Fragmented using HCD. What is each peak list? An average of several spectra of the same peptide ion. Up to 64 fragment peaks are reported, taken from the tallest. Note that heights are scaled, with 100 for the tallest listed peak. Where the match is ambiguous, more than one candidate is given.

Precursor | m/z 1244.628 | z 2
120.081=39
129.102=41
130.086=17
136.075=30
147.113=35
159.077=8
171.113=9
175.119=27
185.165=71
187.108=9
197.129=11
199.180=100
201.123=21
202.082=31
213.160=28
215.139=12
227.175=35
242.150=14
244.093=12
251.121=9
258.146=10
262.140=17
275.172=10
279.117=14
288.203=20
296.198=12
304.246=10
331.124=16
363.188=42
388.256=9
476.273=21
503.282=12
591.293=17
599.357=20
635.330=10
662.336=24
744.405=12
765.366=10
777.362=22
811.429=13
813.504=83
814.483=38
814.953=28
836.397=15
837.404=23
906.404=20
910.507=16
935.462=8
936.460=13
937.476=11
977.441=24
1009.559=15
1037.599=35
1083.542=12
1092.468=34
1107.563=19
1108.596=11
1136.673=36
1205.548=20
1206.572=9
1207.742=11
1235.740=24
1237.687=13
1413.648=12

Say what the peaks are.
m/z 199.180: a2
m/z 363.188: y3
m/z 129.102: y1-18
m/z 147.113: y1
m/z 227.175: b2
m/z 1092.468: y10
m/z 977.441: y9
m/z 662.336: y6
m/z 777.362: y7
m/z 476.273: y4
m/z 906.404: y8
m/z 1205.548: y11
m/z 591.293: y5
m/z 262.140: y2
m/z 130.086: y1-17
m/z 296.198: b3-18
m/z 1206.572: y11 isotope

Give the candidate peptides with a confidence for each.
LISM(ox)LRPEEVVLDAEDADITDK (confidence 95%)

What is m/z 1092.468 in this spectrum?
For m/z 1092.468, the assignment is y10: the last 10 residues (DAEDADITDK), charge 1+.

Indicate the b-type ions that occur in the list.
b2.

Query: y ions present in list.
y1, y2, y3, y4, y5, y6, y7, y8, y9, y10 and y11.

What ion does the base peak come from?
The peak at m/z 199.180 is assigned to a2, which represents the first 2 residues (LI), charge 1+, minus CO.